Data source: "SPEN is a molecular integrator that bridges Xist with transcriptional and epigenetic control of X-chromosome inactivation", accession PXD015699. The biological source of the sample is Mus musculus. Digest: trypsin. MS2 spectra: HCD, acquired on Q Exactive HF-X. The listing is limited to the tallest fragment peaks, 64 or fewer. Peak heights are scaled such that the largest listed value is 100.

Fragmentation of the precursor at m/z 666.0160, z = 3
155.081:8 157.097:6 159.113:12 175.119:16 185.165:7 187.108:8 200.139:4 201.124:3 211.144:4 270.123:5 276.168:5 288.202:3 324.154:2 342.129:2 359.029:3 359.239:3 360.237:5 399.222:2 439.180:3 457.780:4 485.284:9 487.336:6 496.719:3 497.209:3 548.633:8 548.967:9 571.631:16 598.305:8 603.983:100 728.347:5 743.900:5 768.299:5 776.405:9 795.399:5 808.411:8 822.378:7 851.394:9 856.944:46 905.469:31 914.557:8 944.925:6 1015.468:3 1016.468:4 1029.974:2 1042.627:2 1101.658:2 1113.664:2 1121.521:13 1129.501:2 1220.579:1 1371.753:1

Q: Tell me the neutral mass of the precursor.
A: That works out to 1995.026 Da: (m/z − 1.00728) × 3.

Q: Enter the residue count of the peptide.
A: 18 residues long.

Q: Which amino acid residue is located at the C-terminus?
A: Arginine [R].

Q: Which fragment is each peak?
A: 175.12 y1 +R | 359.24 y3 +LA | 487.34 y4 +K | 914.56 y8 | 457.78 y8++ | 1042.63 y9 +K | 1113.66 y10 +A | 1371.75 y12 +EE | 743.90 y13++ +D | 808.41 y14++ +E | 856.94 y15++ +P | 571.63 y15+++ | 905.47 y16++ +P | 603.98 y16+++ | 187.11 b2 +VS | 159.11 a2 | 324.15 int PPE | 342.13 int PED | 439.18 int PPED

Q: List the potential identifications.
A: VSPPEDEEAKNLAEKLAR
Confidence: 0.99